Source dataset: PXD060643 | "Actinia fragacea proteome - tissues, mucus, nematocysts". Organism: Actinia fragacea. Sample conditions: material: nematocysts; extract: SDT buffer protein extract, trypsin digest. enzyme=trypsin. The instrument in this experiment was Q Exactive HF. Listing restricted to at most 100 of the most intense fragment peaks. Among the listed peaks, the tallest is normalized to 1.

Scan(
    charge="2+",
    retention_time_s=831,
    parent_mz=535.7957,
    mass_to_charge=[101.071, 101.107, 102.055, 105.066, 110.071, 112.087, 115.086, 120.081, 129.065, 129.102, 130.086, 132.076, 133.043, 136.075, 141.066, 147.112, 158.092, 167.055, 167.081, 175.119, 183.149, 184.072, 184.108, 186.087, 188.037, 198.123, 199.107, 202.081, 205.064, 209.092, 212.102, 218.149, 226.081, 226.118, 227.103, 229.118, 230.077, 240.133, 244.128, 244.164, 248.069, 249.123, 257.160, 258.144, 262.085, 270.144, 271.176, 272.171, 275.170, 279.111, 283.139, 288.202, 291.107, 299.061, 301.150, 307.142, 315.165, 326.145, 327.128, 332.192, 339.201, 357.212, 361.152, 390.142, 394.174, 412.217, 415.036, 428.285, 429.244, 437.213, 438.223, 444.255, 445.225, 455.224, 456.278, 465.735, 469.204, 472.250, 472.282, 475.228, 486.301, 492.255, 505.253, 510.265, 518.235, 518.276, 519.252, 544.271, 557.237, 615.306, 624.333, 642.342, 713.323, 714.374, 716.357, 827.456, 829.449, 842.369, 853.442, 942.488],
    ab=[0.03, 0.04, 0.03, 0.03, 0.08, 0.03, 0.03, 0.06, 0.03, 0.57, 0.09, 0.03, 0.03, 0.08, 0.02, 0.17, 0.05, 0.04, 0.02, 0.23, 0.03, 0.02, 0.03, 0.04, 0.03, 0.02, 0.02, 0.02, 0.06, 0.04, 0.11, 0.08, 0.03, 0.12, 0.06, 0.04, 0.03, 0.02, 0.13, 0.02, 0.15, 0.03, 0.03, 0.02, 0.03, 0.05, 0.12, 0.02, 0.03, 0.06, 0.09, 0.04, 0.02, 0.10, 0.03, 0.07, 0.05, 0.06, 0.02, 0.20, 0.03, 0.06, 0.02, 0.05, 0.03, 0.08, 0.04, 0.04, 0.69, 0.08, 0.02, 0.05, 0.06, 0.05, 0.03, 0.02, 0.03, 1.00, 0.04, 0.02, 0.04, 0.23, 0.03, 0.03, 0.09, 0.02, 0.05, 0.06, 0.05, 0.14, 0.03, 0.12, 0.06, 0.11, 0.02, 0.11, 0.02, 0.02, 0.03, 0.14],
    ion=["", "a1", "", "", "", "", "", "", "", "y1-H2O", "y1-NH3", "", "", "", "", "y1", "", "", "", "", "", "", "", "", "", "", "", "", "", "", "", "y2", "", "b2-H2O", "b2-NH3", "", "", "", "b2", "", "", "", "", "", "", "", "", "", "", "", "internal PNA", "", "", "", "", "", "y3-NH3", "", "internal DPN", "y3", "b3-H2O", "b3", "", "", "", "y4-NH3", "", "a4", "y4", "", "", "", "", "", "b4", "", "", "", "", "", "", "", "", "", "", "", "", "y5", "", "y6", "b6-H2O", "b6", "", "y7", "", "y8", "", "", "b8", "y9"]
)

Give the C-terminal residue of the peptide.
K, lysine.

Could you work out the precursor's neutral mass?
M = (m/z − 1.00728) × 2 = 1069.577 Da.

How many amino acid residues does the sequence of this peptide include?
It contains 10 residues.

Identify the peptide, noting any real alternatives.
KDLVADPNAK [99%]

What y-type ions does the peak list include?
y1, y2, y3, y4, y5, y6, y7, y8 and y9.

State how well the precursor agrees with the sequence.
Error +0.1 ppm vs. calculated m/z 535.7957.

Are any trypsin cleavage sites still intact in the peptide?
The enzyme failed to cut after K1, giving a count of 1.